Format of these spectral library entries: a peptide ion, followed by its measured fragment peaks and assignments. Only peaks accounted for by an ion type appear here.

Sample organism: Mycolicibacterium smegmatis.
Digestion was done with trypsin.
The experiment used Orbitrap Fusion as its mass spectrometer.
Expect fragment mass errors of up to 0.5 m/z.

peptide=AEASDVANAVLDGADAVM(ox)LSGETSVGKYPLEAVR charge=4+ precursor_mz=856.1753
173.09=31.0% (a2+)
175.12=31.2% (y1+)
201.13=85.7% (b2+)
244.21=23.9% (a3+)
257.10=18.5% (y2-NH3+)
272.11=27.1% (b3+)
345.13=31.1% (y3+)
359.09=28.3% (b4+)
456.30=22.2% (y4-H2O+ or b5-H2O+)
474.24=23.3% (y4+ or b5+)
573.25=27.6% (b6+)
684.47=100.0% (y6+)
685.50=29.5% (y6+ M+1)
741.28=21.9% (b8-NH3+)
753.45=26.2% (y14++)
758.34=23.5% (b8+)
797.18=83.8% (y15++)
829.42=53.8% (b9+)
847.48=43.7% (y7+)
853.69=64.6% (y16++)
927.21=92.2% (y17++)
976.77=67.5% (y18++)
1012.19=55.1% (y19++)
1032.66=58.8% (y9+)
1033.70=32.8% (y9+ M+1)
1069.51=23.9% (y20++)
1133.71=32.6% (y22++)
1191.52=19.3% (y23++)
1247.90=31.8% (y24++)
1319.77=22.8% (y12+)
Probability: 0.99